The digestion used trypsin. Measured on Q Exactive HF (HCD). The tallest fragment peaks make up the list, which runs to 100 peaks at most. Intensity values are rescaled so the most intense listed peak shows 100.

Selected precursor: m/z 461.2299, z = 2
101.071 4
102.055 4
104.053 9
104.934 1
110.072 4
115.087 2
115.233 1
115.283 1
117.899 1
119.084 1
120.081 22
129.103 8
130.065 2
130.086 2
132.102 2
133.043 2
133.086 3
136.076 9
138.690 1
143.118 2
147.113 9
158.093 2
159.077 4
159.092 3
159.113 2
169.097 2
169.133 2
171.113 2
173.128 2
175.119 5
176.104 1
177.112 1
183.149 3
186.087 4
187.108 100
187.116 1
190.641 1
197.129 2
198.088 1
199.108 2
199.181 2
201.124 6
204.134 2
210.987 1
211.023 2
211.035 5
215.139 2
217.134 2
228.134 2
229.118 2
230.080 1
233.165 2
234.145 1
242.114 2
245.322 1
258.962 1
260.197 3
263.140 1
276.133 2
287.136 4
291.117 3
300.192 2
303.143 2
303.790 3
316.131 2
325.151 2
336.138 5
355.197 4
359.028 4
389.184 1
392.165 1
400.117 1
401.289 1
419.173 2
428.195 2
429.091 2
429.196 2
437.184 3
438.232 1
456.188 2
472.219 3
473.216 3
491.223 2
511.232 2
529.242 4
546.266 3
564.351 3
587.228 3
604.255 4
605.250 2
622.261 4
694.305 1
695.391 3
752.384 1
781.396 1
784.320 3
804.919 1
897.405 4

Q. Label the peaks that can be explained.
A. 187.108 y2, 300.192 y3, 159.077 b2, 287.136 b3, 491.223 b5, 622.261 b6, 169.097 y2-H2O, 473.216 b5-H2O, 604.255 b6-H2O, 158.093 int GQ-CO, 186.087 int GQ, 276.133 int QF, 336.138 int FGM, 101.071 imm. Q, 104.053 imm. M, 120.081 imm. F

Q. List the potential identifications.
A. TGQFGMIPA
Confidence: high

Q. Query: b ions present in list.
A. b2, b3, b5 and b6.

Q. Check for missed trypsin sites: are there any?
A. Zero.